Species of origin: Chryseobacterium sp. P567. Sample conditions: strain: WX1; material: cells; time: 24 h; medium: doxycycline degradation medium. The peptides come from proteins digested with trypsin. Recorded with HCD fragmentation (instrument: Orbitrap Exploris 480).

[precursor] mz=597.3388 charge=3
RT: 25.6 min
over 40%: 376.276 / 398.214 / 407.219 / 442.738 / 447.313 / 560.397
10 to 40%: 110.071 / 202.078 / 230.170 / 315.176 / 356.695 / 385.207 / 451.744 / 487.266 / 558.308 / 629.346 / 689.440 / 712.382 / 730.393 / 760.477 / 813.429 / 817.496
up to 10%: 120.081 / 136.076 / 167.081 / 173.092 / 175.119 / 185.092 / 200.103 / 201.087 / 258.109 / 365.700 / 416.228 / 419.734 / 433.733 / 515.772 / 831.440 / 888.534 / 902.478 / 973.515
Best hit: [+229.1629]-DAAAATTAAGAE[+14.0157]VAK[+229.1629] 40%
Peak annotations: 173.092 internal AT; 200.103 internal AAG; 230.170 intact tag; 376.276 y1; 385.207 internal AE[+14.0157]VA; 447.313 y2; 487.266 b3; 558.308 b4; 629.346 b5; 689.440 y4; 712.382 b6-H2O; 730.393 b6; 760.477 y5; 813.429 b7-H2O; 817.496 y6; 831.440 b7; 888.534 y7; 902.478 b8; 973.515 b9